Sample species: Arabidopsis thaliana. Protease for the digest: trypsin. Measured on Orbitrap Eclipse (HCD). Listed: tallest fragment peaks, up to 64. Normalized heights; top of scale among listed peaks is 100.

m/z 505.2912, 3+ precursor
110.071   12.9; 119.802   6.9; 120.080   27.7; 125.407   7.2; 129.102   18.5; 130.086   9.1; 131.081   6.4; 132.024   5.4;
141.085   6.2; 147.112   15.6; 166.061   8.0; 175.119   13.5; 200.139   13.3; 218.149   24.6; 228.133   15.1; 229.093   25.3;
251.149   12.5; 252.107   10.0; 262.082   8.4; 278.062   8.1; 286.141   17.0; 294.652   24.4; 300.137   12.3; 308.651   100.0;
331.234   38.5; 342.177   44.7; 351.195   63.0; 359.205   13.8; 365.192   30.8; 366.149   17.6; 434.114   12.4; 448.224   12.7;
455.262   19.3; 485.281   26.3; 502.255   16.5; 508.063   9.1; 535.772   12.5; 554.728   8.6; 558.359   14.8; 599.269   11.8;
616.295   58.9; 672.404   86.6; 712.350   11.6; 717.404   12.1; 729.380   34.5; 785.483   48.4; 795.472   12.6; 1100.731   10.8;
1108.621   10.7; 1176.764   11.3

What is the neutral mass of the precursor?
That works out to 1512.852 Da: (m/z − 1.00728) × 3.

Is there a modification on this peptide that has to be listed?
No reportable modification.

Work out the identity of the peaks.
147.11 y1 +K, 218.15 y2 +A, 331.23 y3 +L, 558.36 y5 +NI, 672.40 y6 +N, 785.48 y7 +L, 251.15 b2 +IH, 502.26 b4 +HN, 616.30 b5 +N, 308.65 b5^2+, 729.38 b6 +L, 365.19 b6^2+, 535.77 b9^2+ +LNN, 129.10 y1-H2O, 130.09 y1-NH3, 200.14 y2-H2O, 599.27 b5-NH3, 300.14 b5-NH3^2+, 712.35 b6-NH3, 228.13 int NL, 229.09 int NN, 252.11 int HN, 342.18 int NNL, 366.15 int HNN, 455.26 int NNLL, 110.07 imm(H)

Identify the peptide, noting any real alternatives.
1) IHHNNLLNNILAK [0.99]

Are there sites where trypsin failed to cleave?
Count: 0.